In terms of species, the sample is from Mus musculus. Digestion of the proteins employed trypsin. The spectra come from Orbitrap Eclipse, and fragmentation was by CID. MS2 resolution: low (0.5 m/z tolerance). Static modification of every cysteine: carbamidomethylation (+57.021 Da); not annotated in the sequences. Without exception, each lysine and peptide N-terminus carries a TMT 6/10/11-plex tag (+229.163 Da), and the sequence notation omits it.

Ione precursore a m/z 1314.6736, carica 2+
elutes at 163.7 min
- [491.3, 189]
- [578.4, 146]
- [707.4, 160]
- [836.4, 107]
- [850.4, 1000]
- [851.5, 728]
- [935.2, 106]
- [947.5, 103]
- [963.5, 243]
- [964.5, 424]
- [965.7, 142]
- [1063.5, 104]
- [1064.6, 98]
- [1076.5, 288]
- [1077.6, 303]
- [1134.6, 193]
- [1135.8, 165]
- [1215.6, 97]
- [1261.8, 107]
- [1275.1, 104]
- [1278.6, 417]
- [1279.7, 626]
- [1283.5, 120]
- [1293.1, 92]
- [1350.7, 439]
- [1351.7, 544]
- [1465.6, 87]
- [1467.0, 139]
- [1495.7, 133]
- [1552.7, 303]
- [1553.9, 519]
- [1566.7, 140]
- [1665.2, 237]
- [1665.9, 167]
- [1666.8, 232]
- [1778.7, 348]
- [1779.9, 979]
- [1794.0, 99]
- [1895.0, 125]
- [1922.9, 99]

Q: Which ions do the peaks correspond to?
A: 491.3: b2; 578.4: y3; 707.4: y4; 836.4: y5; 850.4: b5; 947.5: y6-NH3 or y15²⁺; 963.5: b6; 964.5: y6; 965.7: y6 M+1; 1063.5: y7; 1076.5: b7; 1134.6: y8; 1278.6: b9; 1350.7: y10; 1465.6: y11; 1552.7: y12; 1778.7: y14

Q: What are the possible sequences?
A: FNPFDLISDSEAVQEETTK (confidence 99%)

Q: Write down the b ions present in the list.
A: b2, b5, b6, b7 and b9.